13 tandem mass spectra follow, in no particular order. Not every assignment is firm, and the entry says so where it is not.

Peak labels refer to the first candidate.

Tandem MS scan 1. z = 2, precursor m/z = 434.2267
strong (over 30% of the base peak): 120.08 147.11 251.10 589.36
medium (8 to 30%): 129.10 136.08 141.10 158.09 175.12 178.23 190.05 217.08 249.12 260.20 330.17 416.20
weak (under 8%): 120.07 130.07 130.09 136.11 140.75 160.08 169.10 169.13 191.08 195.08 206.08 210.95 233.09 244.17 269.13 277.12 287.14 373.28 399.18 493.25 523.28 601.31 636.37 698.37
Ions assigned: nothing assigned
Top candidate: unidentified

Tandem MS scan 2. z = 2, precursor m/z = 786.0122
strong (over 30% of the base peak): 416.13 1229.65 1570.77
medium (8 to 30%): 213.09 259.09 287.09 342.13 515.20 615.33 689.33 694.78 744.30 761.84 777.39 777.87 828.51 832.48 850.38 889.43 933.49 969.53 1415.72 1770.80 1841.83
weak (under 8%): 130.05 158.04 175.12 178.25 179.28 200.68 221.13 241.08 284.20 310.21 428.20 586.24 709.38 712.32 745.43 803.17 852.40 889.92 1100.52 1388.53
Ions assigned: nothing assigned
Top candidate: unassigned

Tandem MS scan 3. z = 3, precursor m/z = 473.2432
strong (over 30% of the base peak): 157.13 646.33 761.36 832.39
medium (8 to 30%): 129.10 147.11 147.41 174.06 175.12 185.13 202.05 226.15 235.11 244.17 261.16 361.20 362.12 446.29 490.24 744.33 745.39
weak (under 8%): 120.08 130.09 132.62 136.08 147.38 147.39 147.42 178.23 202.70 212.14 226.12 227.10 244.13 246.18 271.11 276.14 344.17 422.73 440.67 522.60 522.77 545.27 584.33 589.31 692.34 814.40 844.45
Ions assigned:
mz,ion
147.11,y1
545.27,y4
276.14,b2
589.31,b5
646.33,b6
745.39,b7
129.10,y1-H2O
130.09,y1-NH3
212.14,b2-CH4SO
Top candidate: M[+15.9949]KVVDGVQPDWK
Reliability: likely, 65%
Not ruled out: anything else, unlikely, 35%

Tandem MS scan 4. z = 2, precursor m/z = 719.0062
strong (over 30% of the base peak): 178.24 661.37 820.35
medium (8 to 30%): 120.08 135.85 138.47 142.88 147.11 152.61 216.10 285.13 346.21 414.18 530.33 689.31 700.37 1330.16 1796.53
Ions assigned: nothing assigned
Top candidate: unidentified

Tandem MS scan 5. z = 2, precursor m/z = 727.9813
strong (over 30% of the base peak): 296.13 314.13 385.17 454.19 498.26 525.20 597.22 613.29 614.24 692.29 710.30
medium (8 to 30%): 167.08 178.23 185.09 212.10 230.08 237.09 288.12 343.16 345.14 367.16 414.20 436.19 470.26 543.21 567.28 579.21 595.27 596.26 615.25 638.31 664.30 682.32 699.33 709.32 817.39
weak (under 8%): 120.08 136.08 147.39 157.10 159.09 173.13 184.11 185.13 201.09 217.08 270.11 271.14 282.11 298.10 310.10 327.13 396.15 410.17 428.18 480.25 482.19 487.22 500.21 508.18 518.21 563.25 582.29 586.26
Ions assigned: nothing assigned
Top candidate: unknown

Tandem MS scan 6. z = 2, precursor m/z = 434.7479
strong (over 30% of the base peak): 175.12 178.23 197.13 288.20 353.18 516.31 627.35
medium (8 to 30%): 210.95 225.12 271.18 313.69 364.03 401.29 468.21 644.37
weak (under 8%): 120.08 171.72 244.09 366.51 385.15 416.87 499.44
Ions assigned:
mz,ion
175.12,y1
288.20,y2
401.29,y3
516.31,y4
644.37,y5
225.12,b2
353.18,b3
468.21,b4
271.18,y2-NH3
627.35,y5-NH3
313.69,y5-H2O^2
197.13,a2
244.09,internal QD
Top candidate: [-17.0265]-QLQDILR
Reliability: probable, 90%
Not ruled out: none in contention
Mods: cyclisation to pyroglutamate on the N-terminus; Calculated monoisotopic mass: 867.4814 Da; Precursor error: -0.2 ppm; Matched intensity: 82%; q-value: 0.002; Protein: X-ray repair cross-complementing protein 6-like (LOC113494785, A0A7E5VL89); Taxon: Trichoplusia ni

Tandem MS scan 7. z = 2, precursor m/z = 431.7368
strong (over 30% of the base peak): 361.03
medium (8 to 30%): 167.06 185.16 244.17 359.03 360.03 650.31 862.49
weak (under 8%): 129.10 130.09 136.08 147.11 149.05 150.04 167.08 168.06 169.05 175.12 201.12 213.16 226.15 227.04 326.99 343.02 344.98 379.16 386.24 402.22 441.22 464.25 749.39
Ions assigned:
mz,ion
147.11,y1
244.17,y2
464.25,y4
650.31,y6
749.39,y7
213.16,b2
129.10,y1-H2O
130.09,y1-NH3
226.15,y2-H2O
185.16,a2
136.08,Imm-Y
Top candidate: LVGEGYPK
Reliability: probable, 90%
Not ruled out: none in contention
Mods: none; Calculated monoisotopic mass: 861.4596 Da; Precursor error: -0.7 ppm; Matched intensity: 28%; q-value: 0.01

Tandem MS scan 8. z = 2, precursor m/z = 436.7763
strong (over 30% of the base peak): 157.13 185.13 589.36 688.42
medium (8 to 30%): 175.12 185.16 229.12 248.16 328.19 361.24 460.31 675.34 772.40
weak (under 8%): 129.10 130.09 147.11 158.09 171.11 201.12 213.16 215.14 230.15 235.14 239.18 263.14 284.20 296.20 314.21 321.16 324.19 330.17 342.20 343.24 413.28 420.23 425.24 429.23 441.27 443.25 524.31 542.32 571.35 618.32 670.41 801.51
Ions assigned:
mz,ion
147.11,y1
248.16,y2
361.24,y3
460.31,y4
589.36,y5
688.42,y6
801.51,y7
185.13,b2
284.20,b3
129.10,y1-H2O
130.09,y1-NH3
230.15,y2-H2O
571.35,y5-H2O
670.41,y6-H2O
157.13,a2
185.16,internal LV-CO
201.12,internal VE-CO
213.16,internal LV
215.14,internal LT
229.12,internal VE
296.20,internal VLT-H2O
314.21,internal VLT
324.19,internal LVE-H2O
328.19,internal VEV
342.20,internal LVE
441.27,internal LVEV
443.25,internal EVLT
Top candidate: ALVEVLTK
Reliability: confident, 99%
Not ruled out: none in contention
Mods: none; Calculated monoisotopic mass: 871.5379 Da; Precursor error: +0.2 ppm; Matched intensity: 89%; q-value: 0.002; Protein: 15-hydroxyprostaglandin dehydrogenase [NAD(+)] (LOC113498161, A0A7E5VZY3); Taxon: Trichoplusia ni

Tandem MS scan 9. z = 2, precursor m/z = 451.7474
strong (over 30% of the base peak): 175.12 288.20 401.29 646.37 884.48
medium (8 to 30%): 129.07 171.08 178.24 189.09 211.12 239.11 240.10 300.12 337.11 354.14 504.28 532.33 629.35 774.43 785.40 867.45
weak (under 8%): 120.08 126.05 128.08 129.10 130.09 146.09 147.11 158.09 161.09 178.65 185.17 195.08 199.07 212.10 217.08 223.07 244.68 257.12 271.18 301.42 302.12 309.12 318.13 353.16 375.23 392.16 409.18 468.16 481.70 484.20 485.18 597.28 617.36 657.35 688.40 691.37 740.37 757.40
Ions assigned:
mz,ion
175.12,y1
288.20,y2
401.29,y3
532.33,y4
646.37,y5
774.43,y6
257.12,b2
158.09,y1-NH3
271.18,y2-NH3
629.35,y5-NH3
757.40,y6-NH3
239.11,b2-H2O
240.10,b2-NH3
353.16,b3-H2O
354.14,b3-NH3
484.20,b4-H2O
485.18,b4-NH3
597.28,b5-H2O
Top candidate: QQNMLLR
Reliability: confident, 99%
Not ruled out: none in contention
Mods: none; Calculated monoisotopic mass: 901.4804 Da; Precursor error: -0.1 ppm; Matched intensity: 53%; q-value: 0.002

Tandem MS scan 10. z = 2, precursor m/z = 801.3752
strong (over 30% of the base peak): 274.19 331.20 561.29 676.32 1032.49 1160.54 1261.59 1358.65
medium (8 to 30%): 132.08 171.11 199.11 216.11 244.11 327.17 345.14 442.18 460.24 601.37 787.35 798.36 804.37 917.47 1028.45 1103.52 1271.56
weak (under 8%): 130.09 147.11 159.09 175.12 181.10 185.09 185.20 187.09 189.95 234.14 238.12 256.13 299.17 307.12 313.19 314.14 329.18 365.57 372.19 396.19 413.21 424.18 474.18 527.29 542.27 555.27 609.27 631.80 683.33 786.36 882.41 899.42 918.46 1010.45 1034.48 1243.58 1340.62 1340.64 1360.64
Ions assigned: nothing assigned
Top candidate: no reliable match

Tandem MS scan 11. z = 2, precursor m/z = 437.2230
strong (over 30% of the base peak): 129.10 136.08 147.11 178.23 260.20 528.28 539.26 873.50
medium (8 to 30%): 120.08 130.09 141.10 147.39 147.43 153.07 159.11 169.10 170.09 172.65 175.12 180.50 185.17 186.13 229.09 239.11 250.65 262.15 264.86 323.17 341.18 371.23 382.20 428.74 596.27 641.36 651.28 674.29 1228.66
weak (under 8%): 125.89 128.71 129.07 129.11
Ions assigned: nothing assigned
Top candidate: none found

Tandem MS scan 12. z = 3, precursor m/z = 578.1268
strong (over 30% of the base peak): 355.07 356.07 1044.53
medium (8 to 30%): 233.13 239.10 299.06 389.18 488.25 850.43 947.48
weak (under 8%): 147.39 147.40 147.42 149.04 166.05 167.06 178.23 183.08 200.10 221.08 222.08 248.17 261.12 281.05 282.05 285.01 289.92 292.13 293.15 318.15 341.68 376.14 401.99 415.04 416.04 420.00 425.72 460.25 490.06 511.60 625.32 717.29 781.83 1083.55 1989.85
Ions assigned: nothing assigned
Top candidate: unassigned

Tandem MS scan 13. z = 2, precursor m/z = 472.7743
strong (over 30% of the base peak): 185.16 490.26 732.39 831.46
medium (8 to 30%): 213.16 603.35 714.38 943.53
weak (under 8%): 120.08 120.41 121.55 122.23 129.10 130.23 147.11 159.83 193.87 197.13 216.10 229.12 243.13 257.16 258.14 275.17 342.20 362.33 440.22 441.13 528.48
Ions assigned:
mz,ion
147.11,y1
275.17,y2
490.26,y4
603.35,y5
732.39,y6
831.46,y7
213.16,b2
342.20,b3
129.10,y1-H2O
257.16,y2-H2O
258.14,y2-NH3
714.38,y6-H2O
185.16,a2
216.10,internal SQ
229.12,internal VE
243.13,internal EI
Top candidate: IVEISQQK
Reliability: probable, 95%
Not ruled out: none in contention
Mods: none; Calculated monoisotopic mass: 943.5338 Da; Precursor error: +0.2 ppm; Matched intensity: 87%; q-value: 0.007; Protein: Nitrilase and fragile histidine triad fusion protein NitFhit (LOC113502432, A0A7E5WHF4); Taxon: Trichoplusia ni

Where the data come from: The study covers Spodoptera frugiperda and Trichoplusia ni. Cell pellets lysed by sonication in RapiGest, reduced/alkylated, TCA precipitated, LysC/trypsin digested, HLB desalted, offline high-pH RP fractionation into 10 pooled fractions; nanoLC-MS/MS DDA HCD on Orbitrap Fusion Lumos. Protease: trypsin. Processing: isotope clusters collapsed and converted to charge 1; other peaks left as measured.